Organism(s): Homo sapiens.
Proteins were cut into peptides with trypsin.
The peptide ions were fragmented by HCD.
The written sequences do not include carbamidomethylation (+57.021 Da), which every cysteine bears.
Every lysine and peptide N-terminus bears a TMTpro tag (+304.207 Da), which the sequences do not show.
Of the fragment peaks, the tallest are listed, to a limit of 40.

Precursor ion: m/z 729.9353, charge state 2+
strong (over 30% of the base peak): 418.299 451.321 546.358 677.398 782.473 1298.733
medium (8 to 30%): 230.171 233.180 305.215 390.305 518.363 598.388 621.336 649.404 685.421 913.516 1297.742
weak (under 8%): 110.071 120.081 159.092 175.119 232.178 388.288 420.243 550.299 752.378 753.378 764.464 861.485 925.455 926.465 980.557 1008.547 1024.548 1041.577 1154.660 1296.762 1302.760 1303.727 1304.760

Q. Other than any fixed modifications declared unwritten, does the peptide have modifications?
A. Negative.

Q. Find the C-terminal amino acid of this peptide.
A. Lysine, symbol K.

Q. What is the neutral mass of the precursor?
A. First m/z − 1.00728, then × 2: 1457.856 Da.

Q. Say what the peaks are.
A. {"451.321": "y1", "598.388": "y2", "685.421": "y3", "782.473": "y4", "913.516": "y5", "1041.577": "y6", "418.299": "b1", "546.358": "b2", "677.398": "b3", "861.485": "b5", "1008.547": "b6", "764.464": "y4-H2O", "1024.548": "y6-NH3", "390.305": "a1", "518.363": "a2", "649.404": "a3", "980.557": "a6", "120.081": "imm(F)", "305.215": "intact tag"}

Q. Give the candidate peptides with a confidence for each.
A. LQMPSFK (firm)

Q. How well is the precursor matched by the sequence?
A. Calculated m/z 729.9354 implies an error of -0.1 ppm.

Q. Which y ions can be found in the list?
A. y1, y2, y3, y4, y5 and y6.